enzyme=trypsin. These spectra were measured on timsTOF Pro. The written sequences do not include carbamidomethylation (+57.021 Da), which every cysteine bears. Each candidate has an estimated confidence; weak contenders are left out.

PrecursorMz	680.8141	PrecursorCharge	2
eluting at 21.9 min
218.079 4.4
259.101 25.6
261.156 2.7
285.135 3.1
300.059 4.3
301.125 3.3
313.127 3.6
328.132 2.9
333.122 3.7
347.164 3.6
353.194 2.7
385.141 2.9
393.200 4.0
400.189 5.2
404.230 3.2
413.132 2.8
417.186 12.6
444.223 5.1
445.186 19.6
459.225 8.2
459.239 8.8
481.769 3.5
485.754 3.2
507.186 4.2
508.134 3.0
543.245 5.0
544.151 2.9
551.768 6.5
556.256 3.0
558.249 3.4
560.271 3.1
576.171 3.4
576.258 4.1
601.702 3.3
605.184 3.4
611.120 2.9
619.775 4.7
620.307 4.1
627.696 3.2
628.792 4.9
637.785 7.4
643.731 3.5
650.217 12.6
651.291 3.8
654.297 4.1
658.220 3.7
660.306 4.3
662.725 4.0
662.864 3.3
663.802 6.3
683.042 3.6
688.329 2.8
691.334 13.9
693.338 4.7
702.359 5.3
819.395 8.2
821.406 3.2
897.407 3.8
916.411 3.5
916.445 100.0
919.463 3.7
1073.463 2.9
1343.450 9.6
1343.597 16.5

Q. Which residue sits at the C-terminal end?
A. Arginine, R.

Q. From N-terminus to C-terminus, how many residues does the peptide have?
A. The peptide is 13 residues long.

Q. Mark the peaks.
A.
259.101	b3
404.230	y4
417.186	a4
445.186	b4
543.245	y10-NH3(2+)
551.768	y10(2+)
620.307	y6
628.792	y12-NH3(2+)
691.334	y7
819.395	y8
916.445	y9

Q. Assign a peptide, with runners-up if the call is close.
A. {"SGNWPQADTTGAR": 0.99}